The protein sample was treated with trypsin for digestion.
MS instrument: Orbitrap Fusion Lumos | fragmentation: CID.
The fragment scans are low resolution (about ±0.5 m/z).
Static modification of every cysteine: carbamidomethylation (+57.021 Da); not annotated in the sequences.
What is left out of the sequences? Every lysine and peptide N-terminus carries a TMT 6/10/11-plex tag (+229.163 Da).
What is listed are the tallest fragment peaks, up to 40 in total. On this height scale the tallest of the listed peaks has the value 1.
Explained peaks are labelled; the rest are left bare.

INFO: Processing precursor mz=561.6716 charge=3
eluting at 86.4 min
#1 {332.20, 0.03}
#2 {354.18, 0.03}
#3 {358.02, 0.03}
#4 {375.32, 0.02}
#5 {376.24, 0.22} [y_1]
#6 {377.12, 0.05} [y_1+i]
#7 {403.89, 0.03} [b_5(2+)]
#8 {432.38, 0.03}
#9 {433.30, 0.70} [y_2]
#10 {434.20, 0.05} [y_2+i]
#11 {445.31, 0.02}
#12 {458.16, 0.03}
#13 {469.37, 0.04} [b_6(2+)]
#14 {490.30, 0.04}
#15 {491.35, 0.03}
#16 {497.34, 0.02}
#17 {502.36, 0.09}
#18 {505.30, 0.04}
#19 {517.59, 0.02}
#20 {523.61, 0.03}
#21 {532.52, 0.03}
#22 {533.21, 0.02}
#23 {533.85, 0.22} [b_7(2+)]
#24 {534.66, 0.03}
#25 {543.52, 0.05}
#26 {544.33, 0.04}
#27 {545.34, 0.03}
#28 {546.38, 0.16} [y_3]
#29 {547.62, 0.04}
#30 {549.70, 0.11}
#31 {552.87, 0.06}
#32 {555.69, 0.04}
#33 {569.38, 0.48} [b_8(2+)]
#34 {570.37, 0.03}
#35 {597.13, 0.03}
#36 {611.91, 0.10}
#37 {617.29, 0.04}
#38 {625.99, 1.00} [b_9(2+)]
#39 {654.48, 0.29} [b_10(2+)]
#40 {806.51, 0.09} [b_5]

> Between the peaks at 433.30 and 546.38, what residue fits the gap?
They sit 113.08 apart, and that matches leucine or isoleucine (L/I) (residue mass 113.08).

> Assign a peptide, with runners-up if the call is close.
* HVQLVMEAIGK, almost certain, 99%

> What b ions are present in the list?
b5, b6, b7, b8, b9 and b10.

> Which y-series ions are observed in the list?
y1, y2 and y3.

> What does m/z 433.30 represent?
That's y_2 at m/z 433.30, in other words the last 2 residues (GK), charge 1+.